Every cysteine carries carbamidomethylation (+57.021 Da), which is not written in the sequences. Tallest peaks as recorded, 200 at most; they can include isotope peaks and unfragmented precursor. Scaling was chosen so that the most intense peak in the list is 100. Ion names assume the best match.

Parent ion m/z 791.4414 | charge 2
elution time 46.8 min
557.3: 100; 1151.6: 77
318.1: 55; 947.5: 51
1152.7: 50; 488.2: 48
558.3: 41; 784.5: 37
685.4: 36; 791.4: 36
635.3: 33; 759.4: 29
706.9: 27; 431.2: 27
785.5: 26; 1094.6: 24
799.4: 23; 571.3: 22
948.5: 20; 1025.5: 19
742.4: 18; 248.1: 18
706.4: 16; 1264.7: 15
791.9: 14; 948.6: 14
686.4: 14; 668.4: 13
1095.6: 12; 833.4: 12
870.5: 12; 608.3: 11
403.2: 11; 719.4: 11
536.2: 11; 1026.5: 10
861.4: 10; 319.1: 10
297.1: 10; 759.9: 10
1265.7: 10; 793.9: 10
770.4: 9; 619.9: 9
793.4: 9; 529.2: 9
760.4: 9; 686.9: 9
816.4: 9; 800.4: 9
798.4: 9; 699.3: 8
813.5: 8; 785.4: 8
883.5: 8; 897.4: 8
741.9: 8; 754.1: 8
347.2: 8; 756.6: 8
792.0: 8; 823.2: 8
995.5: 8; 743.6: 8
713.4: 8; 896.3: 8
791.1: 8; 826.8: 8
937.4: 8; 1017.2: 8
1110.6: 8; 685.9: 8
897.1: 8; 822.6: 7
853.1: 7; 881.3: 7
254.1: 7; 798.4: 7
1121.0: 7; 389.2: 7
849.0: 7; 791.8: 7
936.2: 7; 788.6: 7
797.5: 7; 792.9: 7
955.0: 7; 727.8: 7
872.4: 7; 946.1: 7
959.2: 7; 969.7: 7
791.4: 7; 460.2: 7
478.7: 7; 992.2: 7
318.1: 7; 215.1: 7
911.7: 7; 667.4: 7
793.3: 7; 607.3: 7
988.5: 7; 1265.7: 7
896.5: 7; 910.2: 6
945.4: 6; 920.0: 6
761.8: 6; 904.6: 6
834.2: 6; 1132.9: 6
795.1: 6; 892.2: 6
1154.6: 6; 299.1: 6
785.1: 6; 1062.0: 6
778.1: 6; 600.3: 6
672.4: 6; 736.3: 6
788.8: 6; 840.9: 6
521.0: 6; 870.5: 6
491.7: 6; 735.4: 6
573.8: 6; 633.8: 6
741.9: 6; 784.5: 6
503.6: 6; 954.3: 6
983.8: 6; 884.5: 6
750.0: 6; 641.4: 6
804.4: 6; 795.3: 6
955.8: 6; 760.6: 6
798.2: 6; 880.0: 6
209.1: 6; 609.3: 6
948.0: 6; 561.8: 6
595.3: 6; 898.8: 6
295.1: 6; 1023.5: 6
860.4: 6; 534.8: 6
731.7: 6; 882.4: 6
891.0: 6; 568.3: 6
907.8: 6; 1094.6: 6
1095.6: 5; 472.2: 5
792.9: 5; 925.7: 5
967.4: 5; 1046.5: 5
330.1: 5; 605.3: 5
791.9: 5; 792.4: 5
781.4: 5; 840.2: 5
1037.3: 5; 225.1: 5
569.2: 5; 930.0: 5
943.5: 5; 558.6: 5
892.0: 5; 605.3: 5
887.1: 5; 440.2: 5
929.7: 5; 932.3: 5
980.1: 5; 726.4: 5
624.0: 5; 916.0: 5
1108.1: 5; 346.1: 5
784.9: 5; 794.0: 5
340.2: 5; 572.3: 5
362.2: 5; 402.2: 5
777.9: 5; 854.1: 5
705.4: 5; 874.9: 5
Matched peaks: y2+ +TK 248.1 | y3+ +V 347.2 | y5+ +PL 557.3 | y6+ +Q 685.4 | y7+ +V 784.5 | y8+ +Y 947.5 | y9+ +F 1094.6 | y10+ +G 1151.6 | y11+ +L 1264.7 | y12++ +M[Oxidation] 706.4 | y13++ +A 741.9 | b3+ +VAM[Oxidation] 318.1 | b4+ +L 431.2 | b5+ +G 488.2 | b6+ +F 635.3 | b7+ +Y 798.4 | b8+ +V 897.4 | b9+ +Q 1025.5 | y6-H2O+ 667.4 | y6-NH3+ 668.4 | a4+ 403.2 | a6+ 607.3 | a7+ 770.4 | y5+ iso1 558.3 | b9+ iso1 1026.5 | y10+ iso1 1152.7 | y11+ iso1 1265.7
Interpretation: VAM[Oxidation]LGFYVQPLVTK (confidence 99%)
PTMs: oxidation on M3
Monoisotopic mass: 1580.8636 Da
Error: +2.9 ppm
Specificity: one end was not made by the enzyme

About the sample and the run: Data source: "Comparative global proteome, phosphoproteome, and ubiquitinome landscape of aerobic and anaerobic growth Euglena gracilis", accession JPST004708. The sample was prepared from Euglena gracilis. The sample was digested using trypsin. Low-resolution MS/MS; allow 0.5 m/z on fragment masses.